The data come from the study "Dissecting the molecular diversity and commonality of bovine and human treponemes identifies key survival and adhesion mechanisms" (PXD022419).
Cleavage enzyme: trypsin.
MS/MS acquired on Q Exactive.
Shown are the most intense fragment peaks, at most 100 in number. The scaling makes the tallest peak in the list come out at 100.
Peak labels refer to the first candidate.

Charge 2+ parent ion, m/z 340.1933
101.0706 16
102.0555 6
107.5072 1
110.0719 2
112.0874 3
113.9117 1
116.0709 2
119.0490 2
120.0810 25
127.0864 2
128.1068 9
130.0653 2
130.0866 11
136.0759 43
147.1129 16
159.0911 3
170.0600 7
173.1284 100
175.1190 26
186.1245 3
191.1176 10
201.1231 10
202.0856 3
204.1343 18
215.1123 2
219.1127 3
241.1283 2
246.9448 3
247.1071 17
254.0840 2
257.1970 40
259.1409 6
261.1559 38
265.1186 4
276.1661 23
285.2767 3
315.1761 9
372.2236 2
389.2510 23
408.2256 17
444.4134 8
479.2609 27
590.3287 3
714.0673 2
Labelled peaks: 147.1129 y1 +K, 204.1343 y2 +G, 261.1559 y3 +G, 408.2256 y4 +F, 479.2609 y5 +A, 201.1231 b2 +TV, 130.0866 y1-NH3, 186.1245 y2-H2O, 173.1284 a2, 191.1176 internal-AF-CO, 219.1127 internal-AF, 120.0810 immonium F
Likeliest peptide: TVAFGGK 99%
Mods: none; Chemical formula: C31H50N8O9; Calculated monoisotopic mass: 678.3701 Da; Intensity explained: 50%; Bonds covered: 5 of 6; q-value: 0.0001; Protein: Leucine-rich repeat domain-containing protein (FUT82_03380, A0A0B7GWD2); Position in protein: 108-114; Precursor neutral mass: 678.372 Da